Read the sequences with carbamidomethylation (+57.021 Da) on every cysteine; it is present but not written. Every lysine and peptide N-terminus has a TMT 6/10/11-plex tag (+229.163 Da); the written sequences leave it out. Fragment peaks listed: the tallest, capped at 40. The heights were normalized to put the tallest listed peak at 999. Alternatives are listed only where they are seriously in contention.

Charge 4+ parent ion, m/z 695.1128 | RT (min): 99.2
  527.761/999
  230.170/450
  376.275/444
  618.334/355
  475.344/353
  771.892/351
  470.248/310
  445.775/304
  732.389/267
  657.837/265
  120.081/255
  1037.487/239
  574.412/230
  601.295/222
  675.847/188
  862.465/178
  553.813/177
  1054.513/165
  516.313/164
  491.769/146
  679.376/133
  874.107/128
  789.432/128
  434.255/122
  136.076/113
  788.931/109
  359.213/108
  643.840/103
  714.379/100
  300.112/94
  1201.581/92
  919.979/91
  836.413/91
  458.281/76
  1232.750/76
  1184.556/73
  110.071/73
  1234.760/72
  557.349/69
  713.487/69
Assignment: FRYQDDFLLDESECRVVK
Estimated probability: 99%
PTMs: only the fixed ones | Backbone bonds with an ion: 11 of 17 | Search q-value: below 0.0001 | Neutral mass: 2776.422 Da | Stretches of unproven order: F1-D5, S12-E13, C14-R15
Peak annotations: 527.761 b6^2; 230.170 whole tag; 376.275 y1; 618.334 y8^2; 475.344 y2; 771.892 b10^2; 470.248 b5^2; 445.775 y5^2; 732.389 y10^2; 657.837 b8^2; 120.081 immonium F; 1037.487 b6-NH3; 574.412 y3; 601.295 b7^2; 675.847 y9^2; 862.465 y12^2; 553.813 y7^2; 1054.513 b6; 516.313 b2-NH3; 679.376 b3-NH3; 789.432 y11^2 13C; 136.076 immonium Y; 788.931 y11^2; 714.379 b9^2; 1201.581 b7; 919.979 y13^2; 836.413 b11^2; 1184.556 b7-NH3; 713.487 y4-NH3

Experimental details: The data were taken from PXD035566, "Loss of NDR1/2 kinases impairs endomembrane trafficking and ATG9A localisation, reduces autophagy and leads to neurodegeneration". Material from Mus musculus was analysed. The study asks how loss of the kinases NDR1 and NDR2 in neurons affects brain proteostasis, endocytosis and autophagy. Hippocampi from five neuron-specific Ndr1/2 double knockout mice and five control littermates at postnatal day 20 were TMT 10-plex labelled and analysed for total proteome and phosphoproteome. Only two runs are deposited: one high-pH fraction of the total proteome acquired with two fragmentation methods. Recorded for this sample: strain: C57BL/6J background; material: hippocampus; time: postnatal day 20; extract: total proteome (phospho-enrichment flow-through), high-pH reversed-phase fraction; tmt mix: 5 control and 5 Ndr1/2 double knockout hippocampi; fraction: high-pH fraction 4. Protease used: trypsin. Acquisition: HCD on Orbitrap Eclipse.